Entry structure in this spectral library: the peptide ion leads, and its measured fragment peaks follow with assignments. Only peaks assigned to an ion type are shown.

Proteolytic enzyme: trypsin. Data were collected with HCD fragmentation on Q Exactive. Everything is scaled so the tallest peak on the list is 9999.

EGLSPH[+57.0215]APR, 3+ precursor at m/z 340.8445
mz 84.04 intens 2268 <immonium E-H2O>
mz 86.10 intens 9999 <immonium L/I>
mz 102.05 intens 684 <a1>
mz 110.07 intens 493 <immonium H>
mz 169.06 intens 792 <b2-H2O>
mz 175.12 intens 1974 <y1>
mz 269.15 intens 6337 <y4 2+>
mz 272.17 intens 879 <y2>
mz 317.67 intens 4763 <y5 2+>
mz 343.21 intens 1617 <y3>
mz 352.18 intens 589 <y6-H2O 2+>
mz 361.19 intens 3222 <y6 2+>
mz 446.24 intens 553 <y8 2+>
mz 537.29 intens 726 <y4>
Match confidence: 90%

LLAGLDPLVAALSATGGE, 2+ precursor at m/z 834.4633
mz 148.06 intens 4755 <y1>
mz 159.08 intens 2456 <internal SA>
mz 199.18 intens 5556 <a2>
mz 205.08 intens 4831 <y2>
mz 216.10 intens 2307 <internal TGG>
mz 227.17 intens 6445 <b2>
mz 242.15 intens 1738 <internal LAG>
mz 262.10 intens 4970 <y3>
mz 298.21 intens 2467 <b3>
mz 310.21 intens 2030 <internal PLV>
mz 355.23 intens 2646 <b4>
mz 357.17 intens 3718 <internal AGLD>
mz 363.15 intens 9999 <y4>
mz 434.19 intens 2890 <y5>
mz 468.32 intens 1952 <b5>
mz 503.21 intens 2097 <y6-H2O>
mz 521.22 intens 4414 <y6>
mz 583.34 intens 4626 <b6>
mz 634.30 intens 3022 <y7>
mz 680.40 intens 2685 <b7>
mz 705.33 intens 2374 <y8>
mz 776.37 intens 3108 <y9>
mz 793.48 intens 2949 <b8>
mz 892.54 intens 5219 <b9>
mz 963.58 intens 2837 <b10>
mz 1034.62 intens 5937 <b11>
Match confidence: 99%